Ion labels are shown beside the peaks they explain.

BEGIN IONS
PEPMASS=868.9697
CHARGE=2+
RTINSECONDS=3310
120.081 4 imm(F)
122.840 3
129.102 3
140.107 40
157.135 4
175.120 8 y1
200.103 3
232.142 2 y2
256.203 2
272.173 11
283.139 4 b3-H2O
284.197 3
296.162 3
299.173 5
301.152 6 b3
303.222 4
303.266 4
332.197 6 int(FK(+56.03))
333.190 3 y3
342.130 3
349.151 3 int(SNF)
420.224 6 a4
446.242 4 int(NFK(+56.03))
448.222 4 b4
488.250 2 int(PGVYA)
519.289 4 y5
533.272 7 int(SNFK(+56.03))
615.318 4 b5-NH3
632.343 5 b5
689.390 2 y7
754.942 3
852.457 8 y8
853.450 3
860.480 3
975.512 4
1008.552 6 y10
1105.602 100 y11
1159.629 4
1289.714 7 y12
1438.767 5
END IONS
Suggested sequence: VSNFK(+56.03)PGVYAVSVTGR
Match confidence: 90%
Close rivals: none in contention
Modifications: propionylation on K5
Calculated mass: 1735.9257 Da
Share of listed intensity explained: 64%
Cleavages seen: 10 of 15
Source protein: Transcription elongation factor SPT4 (SUPT4H1, P63272)
Protein positions: 77-92
Species: Homo sapiens
Measured neutral mass: 1735.925 Da
Order not shown by the fragments: V1-N3, G7-V8, A10-V11, S12-V13

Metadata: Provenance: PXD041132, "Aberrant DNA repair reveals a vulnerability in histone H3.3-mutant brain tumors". Source organism: Homo sapiens. Experimental condition: strain: U2OS; material: cells (histone gel bands from total extract). The protease here was trypsin. Instrument used: Q Exactive HF. Fragmentation used: HCD.